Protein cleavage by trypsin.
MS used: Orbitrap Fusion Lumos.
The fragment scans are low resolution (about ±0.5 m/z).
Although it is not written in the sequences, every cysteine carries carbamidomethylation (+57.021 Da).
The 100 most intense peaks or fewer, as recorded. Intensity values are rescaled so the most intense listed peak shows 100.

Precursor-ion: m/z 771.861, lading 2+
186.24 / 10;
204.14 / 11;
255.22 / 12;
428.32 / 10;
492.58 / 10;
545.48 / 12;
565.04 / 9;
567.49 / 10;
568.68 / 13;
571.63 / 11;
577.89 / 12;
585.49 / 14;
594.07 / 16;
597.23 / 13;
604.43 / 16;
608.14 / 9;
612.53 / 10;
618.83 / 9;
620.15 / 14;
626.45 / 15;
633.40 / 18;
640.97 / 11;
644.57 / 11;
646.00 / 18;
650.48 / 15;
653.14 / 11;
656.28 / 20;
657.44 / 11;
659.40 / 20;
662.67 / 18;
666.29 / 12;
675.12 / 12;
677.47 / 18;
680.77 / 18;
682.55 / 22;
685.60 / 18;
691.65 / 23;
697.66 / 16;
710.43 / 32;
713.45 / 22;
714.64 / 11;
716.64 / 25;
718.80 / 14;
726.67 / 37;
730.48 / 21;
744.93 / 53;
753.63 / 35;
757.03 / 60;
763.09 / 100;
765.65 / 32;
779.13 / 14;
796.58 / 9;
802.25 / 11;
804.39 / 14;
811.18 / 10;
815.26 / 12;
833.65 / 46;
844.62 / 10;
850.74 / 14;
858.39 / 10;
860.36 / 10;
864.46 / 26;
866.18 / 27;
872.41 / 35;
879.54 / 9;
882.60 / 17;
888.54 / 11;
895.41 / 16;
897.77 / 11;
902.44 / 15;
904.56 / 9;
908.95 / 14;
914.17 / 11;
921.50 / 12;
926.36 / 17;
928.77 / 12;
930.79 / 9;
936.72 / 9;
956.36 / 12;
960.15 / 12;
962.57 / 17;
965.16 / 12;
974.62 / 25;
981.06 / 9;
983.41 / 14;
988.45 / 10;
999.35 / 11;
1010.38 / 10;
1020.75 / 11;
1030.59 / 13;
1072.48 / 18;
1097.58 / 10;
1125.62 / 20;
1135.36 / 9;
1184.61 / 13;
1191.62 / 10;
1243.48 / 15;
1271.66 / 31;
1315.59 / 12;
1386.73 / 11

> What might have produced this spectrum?
#1 SSSRYESSVNSSPR 99%

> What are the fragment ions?
- y2-17, 255.22
- y4-18, 428.32
- y6, 659.40
- b6, 710.43
- parent-18^2, 763.09
- y8, 833.65
- y9, 962.57
- b10, 1097.58
- y10, 1125.62
- b11, 1184.61
- b12, 1271.66

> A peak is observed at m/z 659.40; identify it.
m/z 659.40 = y6; the last 6 residues (VNSSPR), charge 1+.

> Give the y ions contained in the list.
y6, y8, y9 and y10.

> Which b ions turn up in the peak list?
b6, b10, b11 and b12.

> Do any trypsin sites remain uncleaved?
1, after R4.